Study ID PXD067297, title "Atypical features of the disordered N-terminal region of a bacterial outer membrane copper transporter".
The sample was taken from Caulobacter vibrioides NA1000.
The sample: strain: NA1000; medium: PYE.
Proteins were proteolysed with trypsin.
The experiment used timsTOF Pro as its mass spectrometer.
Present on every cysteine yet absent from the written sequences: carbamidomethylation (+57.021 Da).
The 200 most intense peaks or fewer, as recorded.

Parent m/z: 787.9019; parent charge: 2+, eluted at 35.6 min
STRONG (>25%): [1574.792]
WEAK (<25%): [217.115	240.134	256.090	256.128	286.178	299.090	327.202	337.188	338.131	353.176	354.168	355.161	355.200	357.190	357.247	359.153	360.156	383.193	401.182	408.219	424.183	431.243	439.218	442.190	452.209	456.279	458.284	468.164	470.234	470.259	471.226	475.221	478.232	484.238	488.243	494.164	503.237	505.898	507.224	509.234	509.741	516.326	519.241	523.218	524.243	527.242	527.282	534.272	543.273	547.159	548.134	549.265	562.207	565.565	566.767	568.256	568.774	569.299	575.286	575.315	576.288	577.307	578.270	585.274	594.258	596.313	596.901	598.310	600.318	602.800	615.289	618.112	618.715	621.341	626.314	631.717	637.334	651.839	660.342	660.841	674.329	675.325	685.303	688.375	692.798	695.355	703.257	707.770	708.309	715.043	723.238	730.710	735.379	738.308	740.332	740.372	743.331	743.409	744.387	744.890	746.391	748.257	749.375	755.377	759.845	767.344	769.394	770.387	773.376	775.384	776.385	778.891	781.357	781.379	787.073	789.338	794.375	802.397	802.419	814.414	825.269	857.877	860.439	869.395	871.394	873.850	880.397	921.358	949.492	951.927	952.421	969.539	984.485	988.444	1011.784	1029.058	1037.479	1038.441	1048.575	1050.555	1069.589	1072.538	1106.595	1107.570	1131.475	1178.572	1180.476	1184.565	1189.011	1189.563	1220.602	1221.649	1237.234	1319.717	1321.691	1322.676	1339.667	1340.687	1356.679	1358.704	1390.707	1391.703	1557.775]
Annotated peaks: 431.24 [y4]; 575.29 [y6]; 688.38 [y7]; 802.42 [y8]; 949.49 [y9]; 1048.58 [y10]; 1220.60 [y12]; 660.34 [y13 2+]; 1390.71 [y14]; 744.39 [y15 2+]; 256.13 [b3]; 355.20 [b4]; 470.23 [b5]; 527.24 [b6]; 626.31 [b7]; 773.38 [b8]; 357.19 [y3-NH3]; 651.84 [y13-NH3 2+]; 735.38 [y15-H2O 2+]; 337.19 [b4-H2O]; 452.21 [b5-H2O]; 509.23 [b6-H2O]; 755.38 [b8-H2O]; 1184.57 [b13-NH3]; 327.20 [a4]; 778.89 [precursor-H2O 2+]; 1574.79 [precursor]; 383.19 [internal-PAVN(deam)]; 576.29 [y6 13C]; 744.89 [y15 2+ 13C]; 1391.70 [y14 13C]
Proposed sequence: SPAVN(deam)GVFNLGSGQAR
Estimated confidence: 98%
Competing matches: none
Modified residues: deamidation on N5; Elemental formula: C67H107N21O23; Precursor error: +2.8 ppm; Cleavages seen: 11 of 15; Source protein: ADP-L-glycero-D-manno-heptose-6-epimerase (hldD, A0A0H3C831); Residues: 244-259; Protein's organism: Caulobacter vibrioides; Residues whose order the peaks leave open: G11-S12, G13-R16